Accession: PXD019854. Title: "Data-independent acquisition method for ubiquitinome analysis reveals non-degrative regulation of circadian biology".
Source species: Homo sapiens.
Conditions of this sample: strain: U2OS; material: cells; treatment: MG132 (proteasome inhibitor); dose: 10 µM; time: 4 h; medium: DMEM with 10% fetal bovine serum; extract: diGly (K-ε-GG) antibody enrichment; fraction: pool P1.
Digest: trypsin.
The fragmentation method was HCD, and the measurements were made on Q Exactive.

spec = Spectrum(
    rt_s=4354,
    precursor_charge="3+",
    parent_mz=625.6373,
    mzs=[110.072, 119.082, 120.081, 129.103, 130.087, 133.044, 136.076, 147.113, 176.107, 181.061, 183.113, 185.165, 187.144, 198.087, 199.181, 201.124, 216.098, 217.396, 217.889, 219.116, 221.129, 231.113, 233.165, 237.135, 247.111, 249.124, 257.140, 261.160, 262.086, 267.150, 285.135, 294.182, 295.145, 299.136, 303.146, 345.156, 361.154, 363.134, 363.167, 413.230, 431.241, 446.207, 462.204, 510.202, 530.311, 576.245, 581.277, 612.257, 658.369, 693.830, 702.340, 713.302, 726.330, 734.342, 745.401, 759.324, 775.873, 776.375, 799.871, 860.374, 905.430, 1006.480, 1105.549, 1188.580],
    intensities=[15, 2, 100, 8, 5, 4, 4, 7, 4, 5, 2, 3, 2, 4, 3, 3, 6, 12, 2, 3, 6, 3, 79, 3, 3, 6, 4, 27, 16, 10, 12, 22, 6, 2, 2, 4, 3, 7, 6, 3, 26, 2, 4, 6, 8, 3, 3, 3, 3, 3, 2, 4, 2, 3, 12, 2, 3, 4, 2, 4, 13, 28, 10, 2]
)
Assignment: IFFTNM(ox)VTC(cam)SQVHFK (prob. 99%)
Modifications: oxidation on M6 and carbamidomethylation on C9
Observed mass: 1873.890 Da
Explained peaks: 110.072 [imm(H)], 120.081 [imm(F)], 129.103 [y1-18], 130.087 [y1-17], 133.044 [imm(C(cam))], 147.113 [y1], 183.113 [internal VT-18], 198.087 [internal TN-18], 201.124 [internal VT], 216.098 [internal TN], 219.116 [internal M(ox)V-28], 221.129 [internal FT-28], 231.113 [internal FT-18], 233.165 [a2], 237.135 [internal VH], 247.111 [internal M(ox)V], 249.124 [internal FT], 257.140 [internal HF-28], 261.160 [b2], 262.086 [internal NM(ox)], 267.150 [internal FF-28], 285.135 [internal HF], 294.182 [y2], 295.145 [internal FF], 345.156 [internal FTN-18], 361.154 [internal NM(ox)V], 363.134 [internal TNM(ox)], 363.167 [internal FTN], 413.230 [y3-18], 431.241 [y3], 462.204 [internal TNM(ox)V], 510.202 [internal FTNM(ox)], 530.311 [y4], 658.369 [y5], 702.340 [y12-64^2], 734.342 [y12^2], 745.401 [y6], 905.430 [y7], 1006.480 [y8], 1105.549 [y9], 1188.580 [y10-64]